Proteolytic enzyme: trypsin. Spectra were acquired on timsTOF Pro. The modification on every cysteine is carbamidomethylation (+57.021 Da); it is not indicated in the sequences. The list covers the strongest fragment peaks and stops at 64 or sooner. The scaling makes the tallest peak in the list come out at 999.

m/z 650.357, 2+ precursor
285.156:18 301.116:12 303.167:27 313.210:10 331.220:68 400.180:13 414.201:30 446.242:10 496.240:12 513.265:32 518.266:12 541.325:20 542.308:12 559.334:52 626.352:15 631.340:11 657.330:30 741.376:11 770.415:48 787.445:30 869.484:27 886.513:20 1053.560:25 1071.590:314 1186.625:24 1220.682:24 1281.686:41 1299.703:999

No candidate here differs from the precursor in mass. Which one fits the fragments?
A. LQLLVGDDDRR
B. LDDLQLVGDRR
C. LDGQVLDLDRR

Choice C, LDGQVLDLDRR.

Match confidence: 0.99
Fragment annotation:
* 1299.703 = precursor
* 1071.590 = y9
* 331.220 = y2
* 559.334 = y4
* 770.415 = y6-17
* 513.265 = b5
* 787.445 = y6
* 657.330 = y5-17
* 414.201 = b4
* 869.484 = y7-17
* 1053.560 = y9-18
* 1186.625 = y10
* 886.513 = y7
* 541.325 = y4-18
* 285.156 = GQV internal
* 626.352 = b6
* 400.180 = DGQV internal
* 301.116 = DGQ internal
* 496.240 = b5-17
* 542.308 = y4-17
* 741.376 = b7
* 313.210 = y2-18
* 446.242 = y3